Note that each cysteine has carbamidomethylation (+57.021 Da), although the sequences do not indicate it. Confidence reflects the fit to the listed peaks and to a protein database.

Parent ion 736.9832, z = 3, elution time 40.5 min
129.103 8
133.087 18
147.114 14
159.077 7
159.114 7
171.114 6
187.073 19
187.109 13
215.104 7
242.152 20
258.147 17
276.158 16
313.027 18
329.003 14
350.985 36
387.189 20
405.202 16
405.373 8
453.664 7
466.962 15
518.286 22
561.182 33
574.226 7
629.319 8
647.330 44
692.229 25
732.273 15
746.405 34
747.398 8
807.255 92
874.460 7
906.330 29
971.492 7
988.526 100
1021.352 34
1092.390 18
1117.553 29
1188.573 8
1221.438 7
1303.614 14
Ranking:
#1 (ac)-MNADM(ox)DAVDAENQVELEEK, 60%
#2 (ac)-M(ox)NADMDAVDAENQVELEEK, 30%
Same sequence; the site is what is uncertain.
Species: Homo sapiens
Measured neutral mass: 2207.928 Da
Assignments (first sequence): 129.103 -> y_1-H2O, 147.114 -> y_1, 159.077 -> int. AD-CO, 171.114 -> int. AV, 187.073 -> int. AD, 187.109 -> int. VD-CO, 215.104 -> int. VD, 258.147 -> y_2-H2O, 276.158 -> y_2, 387.189 -> y_3-H2O, 405.202 -> y_3, 518.286 -> y_4, 629.319 -> y_5-H2O, 647.330 -> y_5, 746.405 -> y_6, 807.255 -> b_7, 874.460 -> y_7, 906.330 -> b_8, 971.492 -> y_8-NH3, 1021.352 -> b_9, 1092.390 -> b_10, 1117.553 -> y_9, 1188.573 -> y_10, 1221.438 -> b_11, 1303.614 -> y_11

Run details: Organism of origin: Homo sapiens. These are HCD spectra.